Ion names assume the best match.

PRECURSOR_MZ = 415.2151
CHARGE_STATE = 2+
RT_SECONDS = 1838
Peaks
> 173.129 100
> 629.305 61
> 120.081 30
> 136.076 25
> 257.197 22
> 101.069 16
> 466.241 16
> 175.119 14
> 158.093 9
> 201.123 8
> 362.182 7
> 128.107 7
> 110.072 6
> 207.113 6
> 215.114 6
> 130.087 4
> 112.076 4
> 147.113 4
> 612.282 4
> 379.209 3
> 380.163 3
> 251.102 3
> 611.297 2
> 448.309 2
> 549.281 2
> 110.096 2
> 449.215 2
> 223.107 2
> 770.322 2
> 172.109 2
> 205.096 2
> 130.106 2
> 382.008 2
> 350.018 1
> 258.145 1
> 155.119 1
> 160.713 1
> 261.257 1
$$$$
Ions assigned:
y1: 175.119
y3: 379.209
y4: 466.241
y5: 629.305
b2: 201.123
y1-NH3: 158.093
y2-NH3: 215.114
y3-NH3: 362.182
y4-NH3: 449.215
y5-H2O: 611.297
y5-NH3: 612.282
a2: 173.129
internal-FG: 205.096
internal-YS-CO: 223.107
internal-YS: 251.102
immonium F: 120.081
immonium Y: 136.076
Plausible peptides:
  TVYSFGR | 98%
PTMs: none
Elemental formula: C38H56N10O11
Theoretical neutral mass: 828.4130 Da
Matched intensity: 76%
Bond coverage: 4 of 6
Protein: Putative sulfonate/nitrate transport systemsubstrate-binding protein (TPE_0913, S6A889)
Location: 122-128
Precursor neutral mass: 828.416 Da
Stretches of unproven order: T1-V2, F5-G6

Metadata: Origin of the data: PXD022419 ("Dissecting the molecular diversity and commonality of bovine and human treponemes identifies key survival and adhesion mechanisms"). Proteins were proteolysed with trypsin. For these measurements the instrument was Q Exactive.